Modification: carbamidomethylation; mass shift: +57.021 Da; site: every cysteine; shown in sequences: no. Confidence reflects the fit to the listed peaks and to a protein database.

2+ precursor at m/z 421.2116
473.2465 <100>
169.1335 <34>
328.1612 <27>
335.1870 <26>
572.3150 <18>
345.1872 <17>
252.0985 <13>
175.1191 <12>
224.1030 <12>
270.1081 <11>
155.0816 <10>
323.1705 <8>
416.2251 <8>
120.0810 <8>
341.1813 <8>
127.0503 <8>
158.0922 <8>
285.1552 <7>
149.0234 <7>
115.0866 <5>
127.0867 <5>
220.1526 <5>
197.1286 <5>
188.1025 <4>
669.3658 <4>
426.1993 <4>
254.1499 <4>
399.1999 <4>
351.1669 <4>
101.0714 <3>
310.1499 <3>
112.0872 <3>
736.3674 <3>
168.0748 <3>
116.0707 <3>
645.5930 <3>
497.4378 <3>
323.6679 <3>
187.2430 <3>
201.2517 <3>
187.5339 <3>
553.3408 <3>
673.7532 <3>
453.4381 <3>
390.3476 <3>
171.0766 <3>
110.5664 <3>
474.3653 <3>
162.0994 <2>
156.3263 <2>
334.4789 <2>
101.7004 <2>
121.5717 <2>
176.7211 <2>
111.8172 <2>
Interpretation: DGPVGAP(ox)GR (0.75)
What each peak is: [(175.1191, "y1"), (345.1872, "y3"), (416.2251, "y4"), (473.2465, "y5"), (572.3150, "y6"), (669.3658, "y7"), (335.1870, "y7++"), (270.1081, "b3"), (426.1993, "b5"), (158.0922, "y1-NH3"), (328.1612, "y3-NH3"), (399.1999, "y4-NH3"), (252.0985, "b3-H2O"), (351.1669, "b4-H2O"), (127.0867, "int. GP-CO"), (155.0816, "int. GP"), (169.1335, "int. PV-CO"), (171.0766, "int. P(ox)G"), (197.1286, "int. PV"), (254.1499, "int. GPV"), (341.1813, "int. VGAP(ox)"), (112.0872, "imm(R-NH3)")]

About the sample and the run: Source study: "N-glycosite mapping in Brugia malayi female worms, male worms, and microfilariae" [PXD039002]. The sample analysed here came from Brugia malayi. Protease for the digest: trypsin. What were the spectra measured on? Q Exactive.